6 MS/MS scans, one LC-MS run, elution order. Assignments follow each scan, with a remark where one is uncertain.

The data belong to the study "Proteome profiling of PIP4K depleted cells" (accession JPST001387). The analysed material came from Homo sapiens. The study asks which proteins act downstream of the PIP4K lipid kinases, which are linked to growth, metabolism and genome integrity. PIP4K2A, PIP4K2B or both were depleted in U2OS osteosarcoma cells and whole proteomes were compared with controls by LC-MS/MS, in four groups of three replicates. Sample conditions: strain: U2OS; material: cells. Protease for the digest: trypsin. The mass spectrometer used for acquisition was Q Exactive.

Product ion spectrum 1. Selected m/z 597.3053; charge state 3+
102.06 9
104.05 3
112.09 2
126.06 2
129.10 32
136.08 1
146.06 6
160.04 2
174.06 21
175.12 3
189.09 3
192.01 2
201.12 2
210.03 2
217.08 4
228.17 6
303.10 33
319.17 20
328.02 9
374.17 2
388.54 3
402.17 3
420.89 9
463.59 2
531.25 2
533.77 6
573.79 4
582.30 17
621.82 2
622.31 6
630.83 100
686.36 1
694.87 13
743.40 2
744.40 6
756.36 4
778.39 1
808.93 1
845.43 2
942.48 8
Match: [Acetyl]-MEVKPPPGRPQPDSGR - 0.99
Backbone bonds with an ion: 10 of 15 | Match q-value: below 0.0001
Ion assignments:
102.06 9 immonium E
104.05 3 immonium M
112.09 2 immonium R-17
126.06 2 n/a
129.10 32 n/a
136.08 1 n/a
146.06 6 a1
160.04 2 n/a
174.06 21 b1
175.12 3 y1
189.09 3 n/a
192.01 2 n/a
201.12 2 n/a
210.03 2 n/a
217.08 4 n/a
228.17 6 VK internal
303.10 33 b2
319.17 20 y3
328.02 9 n/a
374.17 2 a3
388.54 3 n/a
402.17 3 b3
420.89 9 n/a
463.59 2 y13(3+)
531.25 2 y5
533.77 6 y10(2+)
573.79 4 y11-17(2+)
582.30 17 y11(2+)
621.82 2 b11-17(2+)
622.31 6 y12-17(2+)
630.83 100 y12(2+)
686.36 1 y13-17(2+)
694.87 13 y13(2+)
743.40 2 n/a
744.40 6 y14(2+)
756.36 4 y7
778.39 1 n/a
808.93 1 y15(2+)
845.43 2 n/a
942.48 8 n/a

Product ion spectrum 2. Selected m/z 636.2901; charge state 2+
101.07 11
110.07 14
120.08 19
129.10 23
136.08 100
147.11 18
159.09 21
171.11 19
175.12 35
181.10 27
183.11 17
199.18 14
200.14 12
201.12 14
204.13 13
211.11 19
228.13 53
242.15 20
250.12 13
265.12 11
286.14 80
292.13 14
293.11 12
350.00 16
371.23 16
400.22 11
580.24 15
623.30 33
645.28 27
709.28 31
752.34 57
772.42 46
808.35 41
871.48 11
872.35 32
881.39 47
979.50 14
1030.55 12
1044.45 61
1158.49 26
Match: INYEESMMVR - 0.99
Backbone bonds with an ion: 6 of 9 | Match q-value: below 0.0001
Ion assignments:
101.07 11 n/a
110.07 14 n/a
120.08 19 n/a
129.10 23 n/a
136.08 100 immonium Y
147.11 18 n/a
159.09 21 n/a
171.11 19 n/a
175.12 35 y1
181.10 27 n/a
183.11 17 n/a
199.18 14 n/a
200.14 12 a2
201.12 14 n/a
204.13 13 n/a
211.11 19 b2-17
228.13 53 b2
242.15 20 n/a
250.12 13 n/a
265.12 11 YE-28 internal
286.14 80 n/a
292.13 14 n/a
293.11 12 YE internal
350.00 16 n/a
371.23 16 n/a
400.22 11 n/a
580.24 15 n/a
623.30 33 y5
645.28 27 n/a
709.28 31 n/a
752.34 57 y6
772.42 46 n/a
808.35 41 n/a
871.48 11 n/a
872.35 32 n/a
881.39 47 y7
979.50 14 n/a
1030.55 12 n/a
1044.45 61 y8
1158.49 26 y9

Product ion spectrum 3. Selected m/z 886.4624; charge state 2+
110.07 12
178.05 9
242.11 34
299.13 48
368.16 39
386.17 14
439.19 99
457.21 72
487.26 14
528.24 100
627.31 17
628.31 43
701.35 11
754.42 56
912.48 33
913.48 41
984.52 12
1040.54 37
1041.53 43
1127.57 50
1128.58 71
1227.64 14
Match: no confident match

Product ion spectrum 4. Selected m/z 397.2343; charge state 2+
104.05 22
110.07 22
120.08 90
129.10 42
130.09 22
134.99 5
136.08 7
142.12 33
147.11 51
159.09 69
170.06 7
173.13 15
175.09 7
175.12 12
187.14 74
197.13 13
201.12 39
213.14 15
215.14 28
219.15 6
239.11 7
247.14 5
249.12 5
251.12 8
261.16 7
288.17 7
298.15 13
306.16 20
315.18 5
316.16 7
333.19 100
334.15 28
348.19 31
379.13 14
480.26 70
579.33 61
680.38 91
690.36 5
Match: LSFLGTR - 0.55
Ion assignments:
104.05 22 n/a
110.07 22 n/a
120.08 90 immonium F
129.10 42 n/a
130.09 22 n/a
134.99 5 n/a
136.08 7 n/a
142.12 33 n/a
147.11 51 n/a
159.09 69 n/a
170.06 7 n/a
173.13 15 a2
175.09 7 n/a
175.12 12 y1
187.14 74 n/a
197.13 13 n/a
201.12 39 b2
213.14 15 n/a
215.14 28 n/a
219.15 6 n/a
239.11 7 n/a
247.14 5 n/a
249.12 5 n/a
251.12 8 n/a
261.16 7 n/a
288.17 7 y5-18(2+)
298.15 13 n/a
306.16 20 n/a
315.18 5 y3-18
316.16 7 y3-17
333.19 100 y3
334.15 28 n/a
348.19 31 b3
379.13 14 n/a
480.26 70 n/a
579.33 61 n/a
680.38 91 y6
690.36 5 n/a

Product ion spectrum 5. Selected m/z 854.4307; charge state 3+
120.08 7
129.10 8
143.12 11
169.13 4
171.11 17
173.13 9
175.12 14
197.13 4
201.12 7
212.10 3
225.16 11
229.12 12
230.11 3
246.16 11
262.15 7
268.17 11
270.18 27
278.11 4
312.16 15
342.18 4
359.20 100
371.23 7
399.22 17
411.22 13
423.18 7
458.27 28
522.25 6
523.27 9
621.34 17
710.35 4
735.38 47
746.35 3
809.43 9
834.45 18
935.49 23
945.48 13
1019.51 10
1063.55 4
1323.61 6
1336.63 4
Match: unidentified

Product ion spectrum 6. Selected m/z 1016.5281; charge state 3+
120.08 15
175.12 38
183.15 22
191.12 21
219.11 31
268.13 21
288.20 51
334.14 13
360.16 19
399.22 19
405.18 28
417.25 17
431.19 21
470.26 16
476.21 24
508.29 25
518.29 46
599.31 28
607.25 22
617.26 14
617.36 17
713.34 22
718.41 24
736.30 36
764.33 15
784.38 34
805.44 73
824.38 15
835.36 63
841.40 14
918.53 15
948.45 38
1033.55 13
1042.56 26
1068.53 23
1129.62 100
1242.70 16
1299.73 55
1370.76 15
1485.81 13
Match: unknown